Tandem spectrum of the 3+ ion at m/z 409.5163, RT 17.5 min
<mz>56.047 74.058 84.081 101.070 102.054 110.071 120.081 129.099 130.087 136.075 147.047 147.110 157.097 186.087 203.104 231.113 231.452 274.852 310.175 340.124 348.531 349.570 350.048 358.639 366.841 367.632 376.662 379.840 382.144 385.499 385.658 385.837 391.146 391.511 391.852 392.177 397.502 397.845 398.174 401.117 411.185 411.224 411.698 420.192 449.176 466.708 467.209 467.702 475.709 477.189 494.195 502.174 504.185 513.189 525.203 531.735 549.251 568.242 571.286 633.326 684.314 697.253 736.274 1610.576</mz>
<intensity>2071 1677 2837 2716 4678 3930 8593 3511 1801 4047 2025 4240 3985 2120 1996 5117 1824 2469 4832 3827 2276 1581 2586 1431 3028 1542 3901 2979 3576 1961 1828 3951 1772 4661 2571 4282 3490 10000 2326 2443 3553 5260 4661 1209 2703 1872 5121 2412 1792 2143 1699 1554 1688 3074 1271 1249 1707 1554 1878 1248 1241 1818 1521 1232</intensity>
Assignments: 310.175 (y2 +YK), 411.224 (y3 +T), 684.314 (y6 +DGT), 475.709 (y8(2+) +EH), 549.251 (y9(2+) +F), 130.087 (y1-17), 466.708 (y8-18(2+)), 467.209 (y8-17(2+)), 525.203 (b4-18), 697.253 (b6-18), 102.054 (a1), 74.058 (immonium T), 84.081 (immonium K-17), 110.071 (immonium H), 120.081 (immonium F), 136.075 (immonium Y)
Potential peptides:
#1 EFEHDGTTYK | very strong
Mods: none
Molecular formula: C54H75N13O20
Monoisotopic mass: 1225.5251 Da
Mass error: +1.6 ppm
Intensity explained: 29%
Bond coverage: 5 of 9
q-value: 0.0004
Taxon: Haloferax mediterranei
Neutral mass: 1225.527 Da

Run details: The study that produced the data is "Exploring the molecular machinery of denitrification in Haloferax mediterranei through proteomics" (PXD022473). Source species: Haloferax mediterranei ATCC 33500. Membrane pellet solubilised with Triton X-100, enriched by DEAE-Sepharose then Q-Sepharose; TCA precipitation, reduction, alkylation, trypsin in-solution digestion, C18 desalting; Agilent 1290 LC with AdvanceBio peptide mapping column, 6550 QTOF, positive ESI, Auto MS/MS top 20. Recorded for this sample: strain: R-4 (ATCC 33500); material: membrane fraction (detergent micelles); genotype: wild type; treatment: anaerobic with 50 mM nitrate (denitrifying); time: 6 days anaerobic incubation; medium: 20% salt water with 0.5% yeast extract; extract: Triton X-100 solubilised membrane proteins; method: reversed-phase peptide LC, positive ESI QTOF, Auto MS/MS. Peptides were produced with trypsin as the protease. Frag. method: CID.